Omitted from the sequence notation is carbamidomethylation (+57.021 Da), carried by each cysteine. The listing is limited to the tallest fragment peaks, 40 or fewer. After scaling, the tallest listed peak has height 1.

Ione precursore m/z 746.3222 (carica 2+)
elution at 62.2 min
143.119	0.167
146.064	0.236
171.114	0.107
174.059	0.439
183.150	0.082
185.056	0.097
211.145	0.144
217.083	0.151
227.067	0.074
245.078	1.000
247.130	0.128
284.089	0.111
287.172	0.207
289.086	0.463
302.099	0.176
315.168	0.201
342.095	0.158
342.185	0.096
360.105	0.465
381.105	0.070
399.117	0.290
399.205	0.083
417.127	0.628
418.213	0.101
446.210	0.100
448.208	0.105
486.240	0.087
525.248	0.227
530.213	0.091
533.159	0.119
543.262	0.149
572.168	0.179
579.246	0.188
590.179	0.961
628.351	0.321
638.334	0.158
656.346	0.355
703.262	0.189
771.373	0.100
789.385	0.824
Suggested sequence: (+42.01)-MDEDGLPLMGSGID (prob. 99%)
Modified residues: acetylation on the N-terminus; Precursor mass error: +2.0 ppm; Intensity explained: 79%; Protein: WASH complex subunit 3 (WASHC3, Q9Y3C0); Protein positions: 1-14; Precursor neutral mass: 1490.630 Da; Order taken from the database: E3-D4, P7-L8, G10-G12, I13-D14
Fragment ions: 247.130 = y2, 448.208 = y5, 579.246 = y6, 789.385 = y8, 174.059 = b1, 289.086 = b2, 533.159 = b4, 590.179 = b5, 703.262 = b6, 771.373 = y8-H2O, 572.168 = b5-H2O, 146.064 = a1, 143.119 = int. GL-CO, 171.114 = int. GL, 183.150 = int. LP-CO, 211.145 = int. LP, 217.083 = int. DE-CO, 227.067 = int. DE-H2O, 245.078 = int. DE, 284.089 = int. EDG-H2O, 302.099 = int. EDG, 315.168 = int. GSGI, 342.095 = int. DED-H2O, 342.185 = int. PLM, 360.105 = int. DED, 399.205 = int. PLMG, 417.127 = int. DEDG, 486.240 = int. PLMGS, 543.262 = int. PLMGSG

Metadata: This sample is of Homo sapiens origin. For these spectra the fragmentation method was HCD.